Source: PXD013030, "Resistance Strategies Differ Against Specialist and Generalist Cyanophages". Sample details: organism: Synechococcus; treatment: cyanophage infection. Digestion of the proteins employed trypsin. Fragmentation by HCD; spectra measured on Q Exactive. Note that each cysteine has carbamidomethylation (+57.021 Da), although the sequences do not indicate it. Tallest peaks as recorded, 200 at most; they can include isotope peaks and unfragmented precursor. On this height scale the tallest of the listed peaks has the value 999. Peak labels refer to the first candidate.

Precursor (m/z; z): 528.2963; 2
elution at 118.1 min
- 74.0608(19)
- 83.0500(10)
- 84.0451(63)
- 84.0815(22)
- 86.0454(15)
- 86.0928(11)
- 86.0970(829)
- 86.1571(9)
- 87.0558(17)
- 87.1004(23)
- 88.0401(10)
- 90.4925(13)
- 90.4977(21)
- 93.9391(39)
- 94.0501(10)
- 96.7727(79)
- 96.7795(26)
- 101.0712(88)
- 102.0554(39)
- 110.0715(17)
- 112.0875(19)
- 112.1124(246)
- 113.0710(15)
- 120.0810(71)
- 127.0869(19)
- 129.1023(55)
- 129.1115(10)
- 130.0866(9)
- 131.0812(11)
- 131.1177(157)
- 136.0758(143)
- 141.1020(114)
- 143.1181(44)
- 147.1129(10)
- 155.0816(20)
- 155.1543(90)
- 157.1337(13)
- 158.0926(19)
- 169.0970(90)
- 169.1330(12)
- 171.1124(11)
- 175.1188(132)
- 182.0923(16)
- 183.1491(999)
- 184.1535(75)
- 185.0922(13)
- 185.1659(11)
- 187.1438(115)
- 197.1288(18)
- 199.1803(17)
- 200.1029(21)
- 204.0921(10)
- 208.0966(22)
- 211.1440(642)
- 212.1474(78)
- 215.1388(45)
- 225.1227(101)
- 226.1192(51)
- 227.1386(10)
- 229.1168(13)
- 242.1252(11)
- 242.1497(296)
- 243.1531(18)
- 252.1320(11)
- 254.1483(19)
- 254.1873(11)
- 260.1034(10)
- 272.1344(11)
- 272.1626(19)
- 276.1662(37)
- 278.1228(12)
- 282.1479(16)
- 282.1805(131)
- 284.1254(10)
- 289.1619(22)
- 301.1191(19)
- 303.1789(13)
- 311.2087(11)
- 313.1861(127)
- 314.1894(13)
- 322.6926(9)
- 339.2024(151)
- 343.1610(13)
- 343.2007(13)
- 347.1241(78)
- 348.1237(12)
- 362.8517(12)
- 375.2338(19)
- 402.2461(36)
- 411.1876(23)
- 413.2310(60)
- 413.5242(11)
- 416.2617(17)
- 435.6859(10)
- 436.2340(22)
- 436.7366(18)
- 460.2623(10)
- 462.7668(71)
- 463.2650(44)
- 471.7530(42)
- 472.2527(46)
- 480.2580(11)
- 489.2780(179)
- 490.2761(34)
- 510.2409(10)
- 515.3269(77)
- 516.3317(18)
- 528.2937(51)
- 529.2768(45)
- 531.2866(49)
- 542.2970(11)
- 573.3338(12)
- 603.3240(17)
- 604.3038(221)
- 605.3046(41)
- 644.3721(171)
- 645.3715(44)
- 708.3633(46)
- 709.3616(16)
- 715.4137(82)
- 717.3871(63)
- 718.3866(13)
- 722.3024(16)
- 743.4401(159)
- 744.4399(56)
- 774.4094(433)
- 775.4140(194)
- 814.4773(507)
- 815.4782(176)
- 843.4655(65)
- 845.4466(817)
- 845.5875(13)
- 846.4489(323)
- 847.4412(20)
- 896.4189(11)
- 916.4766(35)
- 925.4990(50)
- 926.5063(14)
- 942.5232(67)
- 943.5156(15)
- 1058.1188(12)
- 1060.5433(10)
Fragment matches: y1 = 175.1188 | y2 = 276.1662 | y3 = 375.2338 | y4 = 489.2780 | y5 = 604.3038 | y6 = 717.3871 | y7 = 774.4094 | y8 = 845.4466 | y9 = 916.4766 | b2 = 211.1440 | b3 = 282.1805 | b4 = 339.2024 | y1-NH3 = 158.0926 | y4-NH3 = 472.2527 | a1 = 112.1124 | a2 = 183.1491 | a3 = 254.1873 | a4 = 311.2087 | p^2 = 528.2937 | internal GL-CO = 143.1181 | internal GL = 171.1124 | internal AAG = 200.1029 | internal LD = 229.1168 | internal AGL = 242.1497 | internal AAGL = 313.1861 | internal LDN = 343.1610 | immonium T = 74.0608 | immonium L/I = 86.0970 | immonium N = 87.0558 | immonium D = 88.0401 | immonium R-NH3 = 112.0875 | immonium L/I iso1 = 87.1004 | a2 iso1 = 184.1535 | b2 iso1 = 212.1474 | internal AGL iso1 = 243.1531 | internal AAGL iso1 = 314.1894 | y5 iso1 = 605.3046 | y6 iso1 = 718.3866 | y7 iso1 = 775.4140 | y8 iso1 = 846.4489
ID: [+26.0157]-LAAGLDNVTR, probability 85%
Monoisotopic mass: 1054.5771 Da
Explained intensity: 60%
Cleavages seen: 9 of 9
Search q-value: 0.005
Measured neutral mass: 1054.578 Da
Residues the ladder does not order: none